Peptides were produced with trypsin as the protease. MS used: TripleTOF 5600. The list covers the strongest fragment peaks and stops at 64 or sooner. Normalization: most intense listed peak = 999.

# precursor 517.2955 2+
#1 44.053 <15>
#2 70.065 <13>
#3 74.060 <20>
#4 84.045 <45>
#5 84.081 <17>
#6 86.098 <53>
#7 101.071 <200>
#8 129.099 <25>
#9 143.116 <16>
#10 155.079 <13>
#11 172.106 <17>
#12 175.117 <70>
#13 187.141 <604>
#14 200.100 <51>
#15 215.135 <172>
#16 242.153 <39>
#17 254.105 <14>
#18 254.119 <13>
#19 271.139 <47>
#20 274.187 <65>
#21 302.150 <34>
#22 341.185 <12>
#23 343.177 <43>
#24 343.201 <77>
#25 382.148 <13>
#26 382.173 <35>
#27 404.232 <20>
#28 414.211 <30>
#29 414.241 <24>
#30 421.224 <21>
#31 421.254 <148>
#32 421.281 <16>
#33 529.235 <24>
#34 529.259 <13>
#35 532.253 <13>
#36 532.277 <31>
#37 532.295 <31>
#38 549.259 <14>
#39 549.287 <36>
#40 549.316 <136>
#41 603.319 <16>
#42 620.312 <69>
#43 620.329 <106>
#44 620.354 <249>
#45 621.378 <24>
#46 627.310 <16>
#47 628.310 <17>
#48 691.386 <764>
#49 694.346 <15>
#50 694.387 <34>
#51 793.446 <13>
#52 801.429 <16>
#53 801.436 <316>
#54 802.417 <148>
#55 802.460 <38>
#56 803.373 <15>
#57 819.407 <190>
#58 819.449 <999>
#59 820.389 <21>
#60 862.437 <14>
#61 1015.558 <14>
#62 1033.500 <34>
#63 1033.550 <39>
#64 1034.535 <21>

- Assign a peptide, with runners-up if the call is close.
  TLQAAQFVR (99%)

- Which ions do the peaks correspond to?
  74.06,a1
84.05,imm(Q-NH3)
86.10,imm(L/I)
101.07,imm(Q)
172.11,int(QA-CO)
175.12,y1
187.14,a2
200.10,int(QA)
215.14,b2
242.15,int(LQ)
271.14,int(QAA)
274.19,y2
343.20,b3
404.23,y3-NH3
414.24,b4
421.25,y3
532.30,y4-NH3
549.32,y4
603.32,y5-NH3
620.35,y5
691.39,y6
802.42,y7-NH3
819.45,y7

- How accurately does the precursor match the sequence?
  The calculated m/z comes out at 517.2931, for an error of +4.7 ppm.

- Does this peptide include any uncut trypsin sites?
  No missed cleavages.

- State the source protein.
  Alkyl hydroperoxide reductase C (Lreu_1072, A5VKF5, Limosilactobacillus reuteri), residues 151 to 159.

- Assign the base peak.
  At m/z 819.449: y7, corresponding to the last 7 residues (QAAQFVR), charge 1+.